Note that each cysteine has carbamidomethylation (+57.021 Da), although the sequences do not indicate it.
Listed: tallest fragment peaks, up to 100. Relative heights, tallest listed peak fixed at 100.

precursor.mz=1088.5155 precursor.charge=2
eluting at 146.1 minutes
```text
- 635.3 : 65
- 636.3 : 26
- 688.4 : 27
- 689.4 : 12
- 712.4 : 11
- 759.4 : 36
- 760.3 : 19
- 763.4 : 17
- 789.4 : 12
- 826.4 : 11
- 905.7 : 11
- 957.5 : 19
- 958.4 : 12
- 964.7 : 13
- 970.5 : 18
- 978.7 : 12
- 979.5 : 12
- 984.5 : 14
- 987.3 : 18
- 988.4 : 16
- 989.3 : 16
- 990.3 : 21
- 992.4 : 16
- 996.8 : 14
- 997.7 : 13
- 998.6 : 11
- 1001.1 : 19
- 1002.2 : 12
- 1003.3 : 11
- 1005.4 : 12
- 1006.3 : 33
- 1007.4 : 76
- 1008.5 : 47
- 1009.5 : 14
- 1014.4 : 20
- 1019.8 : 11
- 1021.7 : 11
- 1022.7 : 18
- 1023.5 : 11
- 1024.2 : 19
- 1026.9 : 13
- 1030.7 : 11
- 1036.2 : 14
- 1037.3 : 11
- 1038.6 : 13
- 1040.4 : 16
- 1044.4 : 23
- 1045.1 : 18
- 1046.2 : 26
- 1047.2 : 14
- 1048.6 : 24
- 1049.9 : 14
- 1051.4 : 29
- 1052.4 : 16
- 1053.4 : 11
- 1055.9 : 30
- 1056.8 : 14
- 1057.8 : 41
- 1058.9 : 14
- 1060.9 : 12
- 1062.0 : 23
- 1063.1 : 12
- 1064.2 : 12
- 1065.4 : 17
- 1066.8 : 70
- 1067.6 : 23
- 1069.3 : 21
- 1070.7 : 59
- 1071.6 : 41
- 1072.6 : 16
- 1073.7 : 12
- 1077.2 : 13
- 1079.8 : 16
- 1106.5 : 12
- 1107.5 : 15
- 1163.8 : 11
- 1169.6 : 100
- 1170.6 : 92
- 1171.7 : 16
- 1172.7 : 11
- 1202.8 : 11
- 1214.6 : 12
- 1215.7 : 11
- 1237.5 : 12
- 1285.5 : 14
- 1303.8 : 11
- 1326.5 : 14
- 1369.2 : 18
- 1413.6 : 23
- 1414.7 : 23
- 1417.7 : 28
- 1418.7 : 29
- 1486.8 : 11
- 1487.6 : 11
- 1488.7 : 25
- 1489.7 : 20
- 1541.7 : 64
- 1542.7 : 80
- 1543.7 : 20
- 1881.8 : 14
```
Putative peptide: FPQWEAPTLVDEQPLENY
Confidence in the match: 90%
Modifications: none
Elemental formula: C101H142N22O32
Monoisotopic mass: 2175.0161 Da
Error: +0.2 ppm
Bonds covered: 7 of 17
Order not fixed by the main ion series: F1-E5, P7-T8, D11-E12, P14-Y18
Assigned peaks: 635.3 -> y5+, 636.3 -> y5+ isotope, 688.4 -> b5+, 689.4 -> b5+ isotope, 759.4 -> b6+, 760.3 -> b6+ isotope, 763.4 -> y6+, 957.5 -> b8+, 958.4 -> b8+ isotope, 1007.4 -> y8+, 1008.5 -> y8+ isotope, 1070.7 -> b9+, 1071.6 -> b9+ isotope, 1079.8 -> precursor-H2O++, 1106.5 -> y9+, 1169.6 -> b10+, 1170.6 -> b10+ isotope, 1413.6 -> b12+, 1414.7 -> b12+ isotope, 1417.7 -> y12+, 1418.7 -> y12+ isotope, 1488.7 -> y13+, 1489.7 -> y13+ isotope, 1541.7 -> b13+

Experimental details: Sampled organism(s): Homo sapiens. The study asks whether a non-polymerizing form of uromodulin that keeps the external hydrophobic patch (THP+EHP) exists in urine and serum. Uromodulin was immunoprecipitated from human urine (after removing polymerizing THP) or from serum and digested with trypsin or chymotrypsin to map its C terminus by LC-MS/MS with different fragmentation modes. Sample conditions: method: Orbitrap Fusion Lumos, chymotrypsin digest, CID. Digestion of the proteins employed chymotrypsin. Fragment ions were generated by CID. Fragment m/z values are accurate only to about 0.5.